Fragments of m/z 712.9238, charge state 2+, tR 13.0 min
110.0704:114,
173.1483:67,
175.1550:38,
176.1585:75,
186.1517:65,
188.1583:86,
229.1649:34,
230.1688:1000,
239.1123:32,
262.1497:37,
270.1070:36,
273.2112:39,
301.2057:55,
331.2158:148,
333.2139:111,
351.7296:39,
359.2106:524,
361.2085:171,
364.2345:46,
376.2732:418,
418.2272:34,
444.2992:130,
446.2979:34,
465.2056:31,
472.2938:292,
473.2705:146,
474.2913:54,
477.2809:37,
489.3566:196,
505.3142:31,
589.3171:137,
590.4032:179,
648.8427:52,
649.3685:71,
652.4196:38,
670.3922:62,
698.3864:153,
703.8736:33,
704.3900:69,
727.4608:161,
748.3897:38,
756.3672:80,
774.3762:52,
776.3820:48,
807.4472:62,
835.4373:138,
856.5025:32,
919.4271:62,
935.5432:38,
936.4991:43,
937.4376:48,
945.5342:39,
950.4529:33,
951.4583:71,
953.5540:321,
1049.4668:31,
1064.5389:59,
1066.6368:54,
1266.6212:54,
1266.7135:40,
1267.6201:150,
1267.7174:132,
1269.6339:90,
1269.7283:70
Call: [+229.1629]-ELPEHTLK[+229.1629], moderate; or [+229.1629]-ELPEHTIK[+229.1629], very weak
The sequence fits with Ile and with Leu.
Ion assignments, taking the likeliest candidate:
m/z 376.2732: y1 +K[+229.1629]
m/z 489.3566: y2 +L
m/z 590.4032: y3 +T
m/z 727.4608: y4 +H
m/z 364.2345: y4^2
m/z 856.5025: y5 +E
m/z 953.5540: y6 +P
m/z 477.2809: y6^2
m/z 1066.6368: y7 +L
m/z 359.2106: b1 +[+229.1629]-E
m/z 472.2938: b2 +L
m/z 698.3864: b4 +PE
m/z 835.4373: b5 +H
m/z 418.2272: b5^2
m/z 936.4991: b6 +T
m/z 935.5432: y6-H2O
m/z 331.2158: a1
m/z 444.2992: a2
m/z 670.3922: a4
m/z 807.4472: a5
m/z 239.1123: internal-HT
m/z 465.2056: internal-PEHT
m/z 110.0704: imm(H)
m/z 230.1688: intact tag

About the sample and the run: The proteins were cleaved with trypsin. Fragmentation technique: HCD.